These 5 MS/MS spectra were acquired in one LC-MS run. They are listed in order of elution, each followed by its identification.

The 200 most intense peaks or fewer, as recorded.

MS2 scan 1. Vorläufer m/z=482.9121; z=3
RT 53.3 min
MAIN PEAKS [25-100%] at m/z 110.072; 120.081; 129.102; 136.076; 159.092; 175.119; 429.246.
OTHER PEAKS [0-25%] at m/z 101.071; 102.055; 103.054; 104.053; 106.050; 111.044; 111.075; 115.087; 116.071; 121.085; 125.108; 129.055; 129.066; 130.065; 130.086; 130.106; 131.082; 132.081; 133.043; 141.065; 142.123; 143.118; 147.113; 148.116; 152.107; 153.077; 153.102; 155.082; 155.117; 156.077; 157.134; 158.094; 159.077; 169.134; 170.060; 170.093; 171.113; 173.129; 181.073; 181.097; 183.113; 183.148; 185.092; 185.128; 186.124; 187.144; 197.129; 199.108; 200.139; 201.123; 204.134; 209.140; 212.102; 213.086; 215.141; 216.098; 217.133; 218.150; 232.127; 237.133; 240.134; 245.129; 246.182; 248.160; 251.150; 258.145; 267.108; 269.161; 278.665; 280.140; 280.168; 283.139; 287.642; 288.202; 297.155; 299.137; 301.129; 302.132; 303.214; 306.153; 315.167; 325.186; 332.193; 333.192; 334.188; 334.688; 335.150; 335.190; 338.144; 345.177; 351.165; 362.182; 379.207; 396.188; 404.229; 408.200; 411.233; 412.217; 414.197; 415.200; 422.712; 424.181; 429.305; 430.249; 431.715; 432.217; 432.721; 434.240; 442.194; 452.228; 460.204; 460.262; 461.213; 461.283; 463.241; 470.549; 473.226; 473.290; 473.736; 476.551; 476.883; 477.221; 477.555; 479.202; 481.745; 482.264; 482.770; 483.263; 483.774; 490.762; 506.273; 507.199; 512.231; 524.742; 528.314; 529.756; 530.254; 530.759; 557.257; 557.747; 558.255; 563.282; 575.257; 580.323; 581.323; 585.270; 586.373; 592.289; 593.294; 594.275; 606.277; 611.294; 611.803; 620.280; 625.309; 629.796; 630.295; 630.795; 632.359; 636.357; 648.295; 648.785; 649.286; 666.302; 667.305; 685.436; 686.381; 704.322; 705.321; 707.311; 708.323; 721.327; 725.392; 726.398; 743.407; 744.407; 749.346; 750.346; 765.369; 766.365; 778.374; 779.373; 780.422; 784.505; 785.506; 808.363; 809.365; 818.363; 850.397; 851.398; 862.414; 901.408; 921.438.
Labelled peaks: immonium E 102.055, immonium F 120.081, immonium F+i 121.085, y1-18 129.102, y1-17 130.086, y1-18+i 130.106, y1 147.113, y1+i 148.116, y2-18 200.139, y2-17 201.123, internal GGT 216.098, y2 218.150, b2-18 240.134, b2 258.145, internal PNA 283.139, y3-17 315.167, y3 332.193, b3 345.177, y4-18 411.233, y4-17 412.217, y4 429.246, y4+i 430.249, b4-18 442.194, b4 460.204, y5 528.314, b5 557.257, y7 686.381, b6 704.322, b6+i 705.321, y8-18 725.392, y8-18+i 726.398, y8 743.407, y8+i 744.407, b8 818.363, b9-18 901.408
Proposed peptide: KESDPFGGTVPNAK
P(correct): 0.99
Other possibilities: none
Mods: none; Monoisotopic mass: 1445.7151 Da; Share of listed intensity explained: 30%; Residues whose order the peaks leave open: K1-E2

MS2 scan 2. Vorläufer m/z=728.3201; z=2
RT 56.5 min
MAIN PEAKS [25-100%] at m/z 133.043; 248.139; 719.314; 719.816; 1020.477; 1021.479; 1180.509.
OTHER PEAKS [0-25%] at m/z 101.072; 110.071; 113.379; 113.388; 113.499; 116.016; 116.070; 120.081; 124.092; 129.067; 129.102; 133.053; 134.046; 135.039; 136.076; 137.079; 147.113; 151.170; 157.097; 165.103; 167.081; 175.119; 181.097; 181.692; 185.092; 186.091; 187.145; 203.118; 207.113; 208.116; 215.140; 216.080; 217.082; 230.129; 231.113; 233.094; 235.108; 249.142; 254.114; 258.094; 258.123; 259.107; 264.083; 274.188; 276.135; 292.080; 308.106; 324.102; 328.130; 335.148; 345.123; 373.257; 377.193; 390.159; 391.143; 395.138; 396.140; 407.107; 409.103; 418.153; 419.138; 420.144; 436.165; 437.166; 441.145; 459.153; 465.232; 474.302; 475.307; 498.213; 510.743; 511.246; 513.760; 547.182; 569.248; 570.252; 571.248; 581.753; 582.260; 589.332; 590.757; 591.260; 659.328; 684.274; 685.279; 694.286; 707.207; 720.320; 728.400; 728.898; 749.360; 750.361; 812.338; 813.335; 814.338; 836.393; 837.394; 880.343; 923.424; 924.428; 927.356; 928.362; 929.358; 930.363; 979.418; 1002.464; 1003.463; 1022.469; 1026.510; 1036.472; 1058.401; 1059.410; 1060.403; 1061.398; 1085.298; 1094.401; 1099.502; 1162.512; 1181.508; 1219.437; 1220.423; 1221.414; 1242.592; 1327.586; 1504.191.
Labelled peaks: a1 101.072, immonium F 120.081, immonium C(cam) 133.043, immonium C(cam)+i 134.046, internal PS-28 157.097, internal PS-18 167.081, y1 175.119, internal PS 185.092, internal DT 217.082, a2 248.139, a2+i 249.142, b2-18 258.123, b2-17 259.107, y2 274.188, b2 276.135, internal FC(cam) 308.106, internal C(cam)PS 345.123, y3 373.257, b3-18 418.153, b3-17 419.138, b3-17+i 420.144, b3 436.165, b3+i 437.166, y4 474.302, y4+i 475.307, y9(2+) 510.743, y9(2+)+i 511.246, internal PSSC(cam)D 547.182, y10-18(2+) 581.753, y10-18(2+)+i 582.260, y5 589.332, y10(2+) 590.757, y10(2+)+i 591.260, precursor-18(2+) 719.314, precursor-18(2+)+i 719.816, precursor-18(2+)+2i 720.320, y6 749.360, y6+i 750.361, y7 836.393, y7+i 837.394, y8 923.424, y8+i 924.428, y9-18 1002.464, y9-18+i 1003.463, y9 1020.477, y9+i 1021.479, y10 1180.509, y10+i 1181.508, y11 1327.586
Proposed peptide: QFC(cam)PSSC(cam)DTVVR
P(correct): 0.99
Other possibilities: none
Mods: carbamidomethylation on C3 and carbamidomethylation on C7; Monoisotopic mass: 1454.6282 Da; Share of listed intensity explained: 66%; Residues whose order the peaks leave open: none

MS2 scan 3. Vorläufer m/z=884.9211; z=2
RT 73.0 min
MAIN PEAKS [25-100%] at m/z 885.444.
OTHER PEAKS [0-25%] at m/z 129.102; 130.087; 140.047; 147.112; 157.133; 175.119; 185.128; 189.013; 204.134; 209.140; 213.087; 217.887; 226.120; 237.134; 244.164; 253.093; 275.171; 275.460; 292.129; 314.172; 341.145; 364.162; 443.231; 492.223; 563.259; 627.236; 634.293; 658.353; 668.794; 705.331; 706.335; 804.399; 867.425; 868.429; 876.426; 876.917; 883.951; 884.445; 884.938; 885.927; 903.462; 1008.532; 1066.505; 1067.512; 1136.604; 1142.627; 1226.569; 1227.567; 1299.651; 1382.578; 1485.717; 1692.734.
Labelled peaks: y1-18 129.102, y1-17 130.087, y1 147.112, a2 157.133, b2 185.128, y2 204.134, b3 314.172, y3 364.162, y4 492.223, y5 563.259, y6 634.293, y7 705.331, y7+i 706.335, y8 804.399, y9 903.462, y11 1226.569, y11+i 1227.567
Proposed peptide: AIETQC(cam)YVVAAAQC(cam)GK
P(correct): 0.99
Other possibilities: none
Mods: carbamidomethylation on C6 and carbamidomethylation on C14; Monoisotopic mass: 1767.8284 Da; Share of listed intensity explained: 22%; Residues whose order the peaks leave open: A1-I2, T4-Q5, C6-Y7

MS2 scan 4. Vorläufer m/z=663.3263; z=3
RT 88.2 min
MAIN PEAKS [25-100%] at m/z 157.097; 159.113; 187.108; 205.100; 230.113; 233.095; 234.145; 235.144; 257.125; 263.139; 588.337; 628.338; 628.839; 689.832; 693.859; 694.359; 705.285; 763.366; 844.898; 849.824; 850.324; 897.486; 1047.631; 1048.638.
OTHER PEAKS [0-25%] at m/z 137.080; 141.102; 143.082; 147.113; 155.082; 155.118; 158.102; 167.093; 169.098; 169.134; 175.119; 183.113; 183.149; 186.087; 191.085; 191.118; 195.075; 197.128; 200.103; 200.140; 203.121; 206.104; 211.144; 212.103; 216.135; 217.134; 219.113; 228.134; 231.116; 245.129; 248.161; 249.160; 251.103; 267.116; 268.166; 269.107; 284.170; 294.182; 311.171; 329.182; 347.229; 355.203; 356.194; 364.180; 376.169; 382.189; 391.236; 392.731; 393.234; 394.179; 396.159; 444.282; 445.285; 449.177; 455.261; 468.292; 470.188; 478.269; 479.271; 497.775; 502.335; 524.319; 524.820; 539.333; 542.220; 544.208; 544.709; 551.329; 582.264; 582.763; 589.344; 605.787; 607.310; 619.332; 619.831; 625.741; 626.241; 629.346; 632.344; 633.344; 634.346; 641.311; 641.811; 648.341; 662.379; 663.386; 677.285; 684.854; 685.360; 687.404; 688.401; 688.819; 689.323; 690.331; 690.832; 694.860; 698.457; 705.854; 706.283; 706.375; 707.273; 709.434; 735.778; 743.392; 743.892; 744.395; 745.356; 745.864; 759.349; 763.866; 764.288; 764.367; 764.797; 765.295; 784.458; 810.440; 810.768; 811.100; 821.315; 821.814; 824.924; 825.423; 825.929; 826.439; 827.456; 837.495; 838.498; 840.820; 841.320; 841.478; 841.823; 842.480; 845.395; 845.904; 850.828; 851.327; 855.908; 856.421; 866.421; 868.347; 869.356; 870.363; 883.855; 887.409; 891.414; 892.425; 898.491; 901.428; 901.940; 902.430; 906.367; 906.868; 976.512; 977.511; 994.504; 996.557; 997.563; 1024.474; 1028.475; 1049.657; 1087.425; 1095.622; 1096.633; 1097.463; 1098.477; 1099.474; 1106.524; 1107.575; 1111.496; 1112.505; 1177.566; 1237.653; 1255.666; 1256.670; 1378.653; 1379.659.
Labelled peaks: y1 147.113, a2 159.113, b2-18 169.098, b2 187.108, y2 248.161, y3 347.229, y4 478.269, y4+i 479.271, y5 607.310, y11(2+) 648.341, y12(2+) 705.854, y6 706.375, y13(2+) 763.366, y13(2+)+i 763.866, y13(2+)+2i 764.367, y14(2+) 844.898, y14(2+)+i 845.395, y15-18(2+) 892.425, y8 994.504
Proposed peptide: SVLYDDSTIC(cam)KVEMVTK
P(correct): 0.90
Other possibilities: none
Mods: carbamidomethylation on C10; Monoisotopic mass: 1986.9642 Da; Share of listed intensity explained: 11%; Residues whose order the peaks leave open: S1-V2, S7-I9, C10-K11
Probable co-eluting peptide: TQVVAGTNFFIK, 2+, precursor 662.87. Ions: b2 230.113, b3 329.182, y8 897.486, y9 996.557, y10 1095.622

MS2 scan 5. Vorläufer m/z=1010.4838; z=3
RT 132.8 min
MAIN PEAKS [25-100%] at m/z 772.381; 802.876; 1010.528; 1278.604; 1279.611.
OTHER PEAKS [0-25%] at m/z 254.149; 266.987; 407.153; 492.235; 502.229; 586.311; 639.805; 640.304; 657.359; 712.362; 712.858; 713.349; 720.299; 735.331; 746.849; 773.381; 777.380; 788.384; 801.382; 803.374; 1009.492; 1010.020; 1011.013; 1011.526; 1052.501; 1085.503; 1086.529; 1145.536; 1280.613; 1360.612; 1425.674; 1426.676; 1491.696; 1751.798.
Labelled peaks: b3-17 254.149, internal YEN 407.153, internal PEFQ 502.229, b6 586.311, y11(2+) 639.805, y11(2+)+i 640.304, b7 657.359, y12(2+) 713.349, b8 772.381, b8+i 773.381, y7 777.380, b15(2+) 802.876, b15(2+)+i 803.374, y9 1052.501, b11 1085.503, y11 1278.604, y11+i 1279.611, y11+2i 1280.613, b13-17 1360.612, y12 1425.674, y12+i 1426.676, b16 1751.798
Proposed peptide: KAADSLADPSEYENLFPEFQEAVMAEK
P(correct): 0.90
Other possibilities: none
Mods: none; Monoisotopic mass: 3028.4012 Da; Share of listed intensity explained: 65%; Residues whose order the peaks leave open: K1-L6, P9-E11, Y12-L15, P17-E18, F19-Q20, E21-K27

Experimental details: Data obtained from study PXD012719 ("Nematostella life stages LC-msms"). The sample was taken from Nematostella vectensis. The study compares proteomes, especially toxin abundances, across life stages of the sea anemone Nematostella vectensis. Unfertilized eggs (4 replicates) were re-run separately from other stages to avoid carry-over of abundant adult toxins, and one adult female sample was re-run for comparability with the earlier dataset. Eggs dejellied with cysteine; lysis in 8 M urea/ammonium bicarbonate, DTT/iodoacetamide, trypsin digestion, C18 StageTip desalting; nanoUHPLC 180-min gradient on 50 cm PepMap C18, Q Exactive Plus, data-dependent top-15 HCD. The protein sample was treated with trypsin for digestion. Fragmentation was carried out by HCD.